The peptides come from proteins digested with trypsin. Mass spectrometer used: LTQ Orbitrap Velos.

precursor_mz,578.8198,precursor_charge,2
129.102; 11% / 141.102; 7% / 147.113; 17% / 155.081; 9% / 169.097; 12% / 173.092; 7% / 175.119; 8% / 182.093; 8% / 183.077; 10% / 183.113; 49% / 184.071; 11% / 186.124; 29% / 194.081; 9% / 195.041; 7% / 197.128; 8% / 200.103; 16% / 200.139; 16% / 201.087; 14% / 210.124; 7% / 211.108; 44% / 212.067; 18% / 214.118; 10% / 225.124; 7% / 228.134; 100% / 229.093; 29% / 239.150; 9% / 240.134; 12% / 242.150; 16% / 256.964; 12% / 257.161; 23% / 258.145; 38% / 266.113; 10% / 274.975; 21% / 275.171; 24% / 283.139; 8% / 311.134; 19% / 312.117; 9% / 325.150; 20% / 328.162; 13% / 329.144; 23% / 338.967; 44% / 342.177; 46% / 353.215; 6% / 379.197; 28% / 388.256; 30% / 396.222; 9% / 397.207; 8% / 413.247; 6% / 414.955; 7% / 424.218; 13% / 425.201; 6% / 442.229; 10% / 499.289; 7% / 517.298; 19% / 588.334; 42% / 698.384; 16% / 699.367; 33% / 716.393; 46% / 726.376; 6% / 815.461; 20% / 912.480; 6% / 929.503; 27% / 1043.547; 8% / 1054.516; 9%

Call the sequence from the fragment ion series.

The neutral mass is 1155.625 Da for the 2+ precursor at m/z 578.8198.

Series: y; read from: C-terminus; start: water plus a proton (19.018):
y1 147.113: +128.095 = K
y2 275.171: +128.058 = Q
y3 388.256: +113.085 = L/I
y4 517.298: +129.042 = E
y5 588.334: +71.036 = A
y6 716.393: +128.059 = Q
y7 815.461: +99.068 = V
y8 929.503: +114.042 = N
y9 1043.547: +114.044 = N
From the last y ion to the whole peptide (MH+): 113.09 = L/I

b ladder, starting at 1.007 for a proton, read from the N-terminus:
b2 228.134: +227.127 = perhaps A + R, or L/I + N, or Q + V (order unknown)
b3 342.177: +114.043 = N

The peptide LNNVQAELQK is the match, with a theoretical mass of 1155.625 Da. The masses do not tell L from I, so that choice is not read from the ladders.

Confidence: 99%
Ion assignments:
129.102,y1-H2O
147.113,y1
173.092,internal AE-CO
183.077,internal AE-H2O
186.124,internal NV-CO
200.103,internal QA
200.139,a2
201.087,internal AE
210.124,b2-H2O
211.108,b2-NH3
214.118,internal NV
228.134,b2
229.093,internal NN
242.150,internal LQ
257.161,y2-H2O
258.145,y2-NH3
275.171,y2
311.134,internal QAE-H2O
325.150,b3-NH3
328.162,internal NNV
329.144,internal QAE
342.177,b3
388.256,y3
424.218,b4-NH3
442.229,internal QAEL
499.289,y4-H2O
517.298,y4
588.334,y5
698.384,y6-H2O
699.367,y6-NH3
716.393,y6
815.461,y7
912.480,y8-NH3
929.503,y8
1043.547,y9